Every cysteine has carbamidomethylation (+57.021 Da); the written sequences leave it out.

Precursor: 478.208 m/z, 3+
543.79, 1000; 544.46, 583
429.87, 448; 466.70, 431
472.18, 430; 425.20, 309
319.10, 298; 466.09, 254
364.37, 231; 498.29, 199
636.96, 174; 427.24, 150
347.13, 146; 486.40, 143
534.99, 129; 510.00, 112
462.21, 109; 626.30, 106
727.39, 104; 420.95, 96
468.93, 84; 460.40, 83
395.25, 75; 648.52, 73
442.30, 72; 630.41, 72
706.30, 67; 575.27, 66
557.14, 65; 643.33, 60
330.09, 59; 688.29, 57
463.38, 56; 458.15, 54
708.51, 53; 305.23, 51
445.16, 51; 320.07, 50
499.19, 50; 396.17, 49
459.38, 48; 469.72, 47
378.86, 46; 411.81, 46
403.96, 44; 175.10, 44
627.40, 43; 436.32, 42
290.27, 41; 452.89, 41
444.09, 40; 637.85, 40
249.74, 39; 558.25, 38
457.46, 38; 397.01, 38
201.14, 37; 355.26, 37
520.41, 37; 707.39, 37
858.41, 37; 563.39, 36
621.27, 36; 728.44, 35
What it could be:
#1 CWDIMTQAHDR, 99%
PTMs: only the fixed ones | Calculated monoisotopic mass: 1431.6024 Da | Intensity explained: 55% | Bond coverage: 10 of 10 | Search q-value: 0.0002 | Observed mass: 1431.602 Da | Order taken from the database: none
Assignments:
175.10: y1
290.27: y2
347.13: b2
364.37: y6 2+
420.95: y7-H2O 2+
425.20: y10 3+
427.24: y3
429.87: y7 2+
462.21: b3
472.18: p-H2O 3+
486.40: y8 2+
498.29: y4
499.19: y4 isotope
534.99: y9-H2O 2+
543.79: y9 2+
575.27: b4
626.30: y5
627.40: y5 isotope
636.96: y10 2+
688.29: b5-H2O
706.30: b5
707.39: b5 isotope
727.39: y6
728.44: y6 isotope
858.41: y7

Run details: Material from Chlamydomonas reinhardtii was analysed. Recorded for this sample: run type: fraction series; strain: UTEX 2337 (cell wall-less); material: whole cells; extract: nuclear extract (CelLytic PN kit); method: size exclusion fractionation (BioSep-SEC-s4000), Orbitrap Fusion; fraction: 27. Proteins were cut into peptides with trypsin. The fragment scans are low resolution (about ±0.5 m/z).